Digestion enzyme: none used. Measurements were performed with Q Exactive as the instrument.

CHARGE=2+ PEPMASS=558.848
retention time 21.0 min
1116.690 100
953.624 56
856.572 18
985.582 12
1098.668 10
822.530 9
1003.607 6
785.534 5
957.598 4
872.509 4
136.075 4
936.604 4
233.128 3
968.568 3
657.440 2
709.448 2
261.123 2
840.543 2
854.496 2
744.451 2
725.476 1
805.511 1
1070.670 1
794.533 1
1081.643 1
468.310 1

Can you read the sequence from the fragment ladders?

For the precursor at m/z 558.848 in charge state 2+, the neutral mass is 1115.681 Da.

y ladder, starting at 19.018 for water plus a proton, read from the C-terminus:
y? 657.440: +638.422 = a gap, left open
y? 785.534: +128.094 = K
y? 856.572: +71.038 = A
y? 953.624: +97.052 = P
Subtract the last y ion from the whole peptide (MH+): 163.06 = Y

The b series is read from the N-terminus and starts from a proton (1.007):
b2 261.123: +260.116 = a gap (could be L/I + M(+15.99), or P + Y, in either order)
b? 744.451: +483.328 = a gap, left open
b? 872.509: +128.058 = Q
Final b -> MH+ less water: 226.17 = maybe L/I + L/I

Joining the ladders at b 744.451 and y 657.440: 284.20 = a gap (could be K + R, in either order)

These steps get as far as YPAK<284.20>Q<226.17>, leaving the gaps open.

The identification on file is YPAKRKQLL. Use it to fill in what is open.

- RK: calculated 284.196, observed 284.20
- LL: calculated 226.168, observed 226.17
The whole peptide comes to 1115.682 Da, against 1115.681 measured.

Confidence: 99%
Fragment ions:
m/z 136.075: Y immonium
m/z 233.128: a2
m/z 261.123: b2
m/z 657.440: y5
m/z 709.448: internal PAKRKQ
m/z 744.451: b6
m/z 785.534: y6
m/z 854.496: b7-H2O
m/z 856.572: y7
m/z 872.509: b7
m/z 936.604: y8-NH3
m/z 953.624: y8
m/z 968.568: b8-NH3
m/z 1116.690: precursor